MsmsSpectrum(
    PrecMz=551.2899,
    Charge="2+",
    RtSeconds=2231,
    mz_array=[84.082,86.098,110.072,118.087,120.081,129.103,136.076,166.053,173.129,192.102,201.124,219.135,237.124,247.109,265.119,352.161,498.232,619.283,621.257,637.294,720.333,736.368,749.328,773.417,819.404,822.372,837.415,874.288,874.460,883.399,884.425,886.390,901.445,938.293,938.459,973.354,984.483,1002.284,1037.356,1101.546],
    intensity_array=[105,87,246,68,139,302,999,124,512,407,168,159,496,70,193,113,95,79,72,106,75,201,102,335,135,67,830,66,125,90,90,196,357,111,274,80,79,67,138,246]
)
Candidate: SLFQKHNEV
How sure: 0.90
Alternatives: none
Modifications: none
Precursor mass error: +3.4 ppm
Intensity explained: 22%
Bond coverage: 3 of 8
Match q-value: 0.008
Taxon: Homo sapiens
Order taken from the database: S1-L2, F3-K5, H6-E8
Identified fragments: 84.082: K-NH3 immonium | 86.098: L/I immonium | 110.072: H immonium | 118.087: y1+ | 120.081: F immonium | 173.129: a2+ | 201.124: b2+ | 498.232: y4+ | 736.368: y6-H2O+ | 884.425: y7-NH3+ | 984.483: b8+
Likely interfering peptide: YTTDRVM[+15.9949]TV/2 at m/z 551.27, with 219.135: y2+ | 265.119: b2+ | 637.294: b5+ | 837.415: y7+ | 883.399: b7+ | 938.459: y8+

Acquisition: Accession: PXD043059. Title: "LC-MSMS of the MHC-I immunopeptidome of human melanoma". Sample source (organism): Homo sapiens. Experimental condition: extract: MHC class I immunoprecipitated peptides. The peptides went into the measurement without being digested by a protease. The spectra were recorded on orbitrap.